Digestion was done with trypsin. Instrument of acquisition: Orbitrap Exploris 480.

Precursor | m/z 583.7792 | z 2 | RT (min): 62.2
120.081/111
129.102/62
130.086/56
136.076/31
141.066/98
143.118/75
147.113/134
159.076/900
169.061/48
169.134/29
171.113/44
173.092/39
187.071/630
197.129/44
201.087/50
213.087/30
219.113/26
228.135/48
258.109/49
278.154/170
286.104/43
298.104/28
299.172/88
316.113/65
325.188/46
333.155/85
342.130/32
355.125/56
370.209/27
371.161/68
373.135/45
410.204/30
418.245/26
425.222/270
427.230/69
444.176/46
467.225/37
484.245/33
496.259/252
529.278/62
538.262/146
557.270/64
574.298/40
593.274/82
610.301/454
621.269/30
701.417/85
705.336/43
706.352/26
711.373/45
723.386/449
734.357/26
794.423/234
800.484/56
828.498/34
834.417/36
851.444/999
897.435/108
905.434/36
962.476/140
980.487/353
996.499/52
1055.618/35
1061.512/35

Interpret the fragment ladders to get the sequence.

The neutral mass of the precursor (m/z 583.7792, 2+) is 1165.544 Da.

From a start of water plus a proton (19.018), the y ions read from the C-terminal end:
y1 147.113: +128.095 = K
y2 278.154: +131.041 = M
y3 425.222: +147.068 = F
y4 496.259: +71.037 = A
y5 610.301: +114.042 = N
y6 723.386: +113.085 = L/I
y7 794.423: +71.037 = A
y8 851.444: +57.021 = G
y9 980.487: +129.043 = E
Spacing between the final y ion and MH+: 186.06 = possibly W, or A + D, or E + G

The b series goes from the N-terminus, and its starting value is a proton (1.007):
b? 187.071: +186.064 = possibly W, or A + D, or E + G
b? 316.113: +129.042 = E
b? 373.135: +57.022 = G
b? 444.176: +71.041 = A

These steps get as far as (186.064 Da)EGALNAFMK, leaving the gaps open. L is written for L/I.

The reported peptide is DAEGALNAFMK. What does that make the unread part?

DA accounts for the 186.064 gap (calc. 186.064).
Peptide mass: 1165.544 Da (calculated).

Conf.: almost certain, 99%
Peak assignments: 120.081 (imm(F)); 129.102 (y1-H2O); 130.086 (y1-NH3); 147.113 (y1); 159.076 (a2); 169.061 (b2-H2O); 173.092 (internal AE-CO); 187.071 (b2); 201.087 (internal AE); 219.113 (internal AF); 228.135 (internal LN); 258.109 (internal AEG); 278.154 (y2); 298.104 (b3-H2O); 299.172 (internal ALN); 316.113 (b3); 333.155 (internal NAF); 355.125 (b4-H2O); 370.209 (internal ALNA); 373.135 (b4); 425.222 (y3); 444.176 (b5); 496.259 (y4); 593.274 (y5-NH3); 610.301 (y5); 723.386 (y6); 794.423 (y7); 834.417 (y8-NH3); 851.444 (y8); 962.476 (y9-H2O); 980.487 (y9)